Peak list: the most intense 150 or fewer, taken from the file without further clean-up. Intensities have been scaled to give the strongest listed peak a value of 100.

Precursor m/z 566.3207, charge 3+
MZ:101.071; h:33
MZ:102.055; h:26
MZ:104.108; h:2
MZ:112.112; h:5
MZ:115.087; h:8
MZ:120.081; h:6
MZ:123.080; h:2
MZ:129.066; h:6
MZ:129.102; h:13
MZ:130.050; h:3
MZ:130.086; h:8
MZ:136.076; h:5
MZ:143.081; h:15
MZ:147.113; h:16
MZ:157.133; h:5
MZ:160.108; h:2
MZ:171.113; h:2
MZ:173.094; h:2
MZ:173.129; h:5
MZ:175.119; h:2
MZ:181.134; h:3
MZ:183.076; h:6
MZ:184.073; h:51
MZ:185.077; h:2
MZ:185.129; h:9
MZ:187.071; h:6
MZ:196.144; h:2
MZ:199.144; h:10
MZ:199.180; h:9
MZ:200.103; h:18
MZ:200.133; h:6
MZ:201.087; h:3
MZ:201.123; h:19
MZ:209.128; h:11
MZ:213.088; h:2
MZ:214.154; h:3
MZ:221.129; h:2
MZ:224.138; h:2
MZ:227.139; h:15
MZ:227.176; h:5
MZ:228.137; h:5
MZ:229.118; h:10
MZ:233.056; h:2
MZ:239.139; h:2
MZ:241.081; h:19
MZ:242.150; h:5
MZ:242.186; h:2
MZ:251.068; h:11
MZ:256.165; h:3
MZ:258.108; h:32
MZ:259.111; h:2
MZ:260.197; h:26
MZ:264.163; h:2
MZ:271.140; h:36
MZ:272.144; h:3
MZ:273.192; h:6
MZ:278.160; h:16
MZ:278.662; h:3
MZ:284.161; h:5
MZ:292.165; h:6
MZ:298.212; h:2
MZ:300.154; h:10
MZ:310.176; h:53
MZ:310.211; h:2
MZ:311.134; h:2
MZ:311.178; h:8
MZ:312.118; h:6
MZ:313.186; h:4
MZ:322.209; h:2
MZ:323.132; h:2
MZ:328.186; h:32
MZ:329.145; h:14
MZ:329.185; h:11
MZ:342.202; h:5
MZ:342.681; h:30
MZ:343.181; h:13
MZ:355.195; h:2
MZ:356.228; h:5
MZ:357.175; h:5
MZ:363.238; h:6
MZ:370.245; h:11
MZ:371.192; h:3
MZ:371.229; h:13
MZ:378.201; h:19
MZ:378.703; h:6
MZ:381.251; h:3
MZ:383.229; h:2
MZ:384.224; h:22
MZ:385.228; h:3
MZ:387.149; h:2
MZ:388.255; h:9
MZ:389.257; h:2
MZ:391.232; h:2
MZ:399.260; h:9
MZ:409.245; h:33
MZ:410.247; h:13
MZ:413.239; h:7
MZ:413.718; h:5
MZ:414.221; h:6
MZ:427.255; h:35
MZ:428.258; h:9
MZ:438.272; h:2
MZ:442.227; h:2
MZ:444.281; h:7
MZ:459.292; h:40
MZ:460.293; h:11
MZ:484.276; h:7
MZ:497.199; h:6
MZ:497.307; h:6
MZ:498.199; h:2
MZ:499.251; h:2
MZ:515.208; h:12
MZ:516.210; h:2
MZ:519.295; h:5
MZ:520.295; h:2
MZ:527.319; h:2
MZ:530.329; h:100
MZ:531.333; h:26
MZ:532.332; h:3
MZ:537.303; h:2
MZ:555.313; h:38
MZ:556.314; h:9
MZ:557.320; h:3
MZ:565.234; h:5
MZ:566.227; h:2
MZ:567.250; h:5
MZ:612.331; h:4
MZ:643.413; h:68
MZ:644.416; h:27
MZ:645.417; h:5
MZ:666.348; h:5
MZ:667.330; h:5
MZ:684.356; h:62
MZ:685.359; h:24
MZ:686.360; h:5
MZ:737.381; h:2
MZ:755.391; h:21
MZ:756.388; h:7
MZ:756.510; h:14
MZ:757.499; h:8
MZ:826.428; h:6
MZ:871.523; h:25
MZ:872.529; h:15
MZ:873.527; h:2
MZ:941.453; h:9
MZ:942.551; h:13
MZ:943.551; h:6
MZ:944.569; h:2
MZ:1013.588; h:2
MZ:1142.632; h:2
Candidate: (+26)-ISTVQEAADLIAAQIK
Probability: 85%
Could also be: none
Modifications: an acetaldehyde adduct on the N-terminus
Calculated monoisotopic mass: 1695.9407 Da
Matched intensity: 75%
Backbone bonds with an ion: 14 of 15
Source protein: Acyl carrier protein (D9Q98_006087, A0A9D4TX75)
Organism: Chlorella vulgaris
Stretches of unproven order: I1-S2
Ions assigned: 101.071 immonium Q; 102.055 immonium E; 112.112 a1; 115.087 int(AA-CO); 129.102 y1-H2O; 130.086 y1-NH3; 143.081 int(AA); 147.113 y1; 157.133 int(IA-CO); 173.094 int(EA-CO); 173.129 int(TV-CO); 183.076 int(EA-H2O); 185.129 int(IA); 187.071 int(AD); 199.144 a2; 199.180 int(LI-CO); 200.103 int(AQ); 201.087 int(EA); 201.123 int(TV); 209.128 b2-H2O; 214.154 int(QI-CO); 227.139 b2; 227.176 int(LI); 229.118 int(DL); 242.150 int(QI); 242.186 y2-H2O; 256.165 int(IAA); 258.108 int(QE); 259.111 int(QE) iso1; 260.197 y2; 271.140 int(AAQ); 272.144 int(AAQ) iso1; 298.212 int(LIA); 300.154 int(ADL); 310.176 b3-H2O; 311.134 int(QEA-H2O); 311.178 b3-H2O iso1; 313.186 int(AQI); 322.209 y6++; 328.186 b3; 329.145 int(QEA); 329.185 b3 iso1; 342.202 int(DLI); 357.175 int(VQE); 370.245 y3-H2O; 371.192 int(AADL); 371.229 y3-NH3; 384.224 int(IAAQ); 385.228 int(IAAQ) iso1; 387.149 int(EAAD); 388.255 y3; 389.257 y3 iso1; 399.260 a4; 409.245 b4-H2O; 410.247 b4-H2O iso1; 413.239 int(ADLI); 427.255 b4; 428.258 b4 iso1; 459.292 y4; 460.293 y4 iso1; 527.319 a5; 530.329 y5; 531.333 y5 iso1; 532.332 y5 iso2; 537.303 b5-H2O; 555.313 b5; 556.314 b5 iso1; 557.320 b5 iso2; 643.413 y6; 644.416 y6 iso1; 645.417 y6 iso2; 666.348 b6-H2O; 667.330 b6-NH3; 684.356 b6; 685.359 b6 iso1; 686.360 b6 iso2; 737.381 b7-H2O; 755.391 b7; 756.388 b7 iso1; 826.428 b8; 871.523 y8; 872.529 y8 iso1; 873.527 y8 iso2; 941.453 b9; 1142.632 y11

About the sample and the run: Derived from Chlorella vulgaris. Conditions of this sample: material: whole cells; treatment: spark discharge; extract: pellet; time: directly processed. Protein digestion was performed with trypsin. Acquisition: HCD on Q Exactive.